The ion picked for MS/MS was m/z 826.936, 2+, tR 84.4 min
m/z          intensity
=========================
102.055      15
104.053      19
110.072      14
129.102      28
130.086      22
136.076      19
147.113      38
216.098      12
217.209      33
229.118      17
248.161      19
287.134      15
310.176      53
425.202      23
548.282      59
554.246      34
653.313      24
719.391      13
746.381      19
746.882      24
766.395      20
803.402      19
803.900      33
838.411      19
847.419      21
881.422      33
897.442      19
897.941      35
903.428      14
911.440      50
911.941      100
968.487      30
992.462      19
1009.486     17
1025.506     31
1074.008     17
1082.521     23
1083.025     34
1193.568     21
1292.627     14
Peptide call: DLQTRATFMEVLTK [90%]
Modifications: none
Elemental formula: C72H121N19O23S
Monoisotopic mass: 1651.8603 Da
Intensity explained: 18%
Backbone bonds with an ion: 5 of 13
Order not fixed by the main ion series: D1-L2, Q3-E10
Interpreted peaks:
147.11 → y1
248.16 → y2
229.12 → b2
1193.57 → b10
1292.63 → b11
129.10 → y1-H2O
130.09 → y1-NH3
102.06 → imm. E
104.05 → imm. M

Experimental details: Organism: Mus musculus. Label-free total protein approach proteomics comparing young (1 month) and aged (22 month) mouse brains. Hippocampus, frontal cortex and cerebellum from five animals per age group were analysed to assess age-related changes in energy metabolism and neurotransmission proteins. Sample details: strain: C57BL/10J; extract: SDS lysate, MED FASP LysC and trypsin digest. Digestion of the proteins employed trypsin. Data were collected with HCD fragmentation on Q Exactive HF.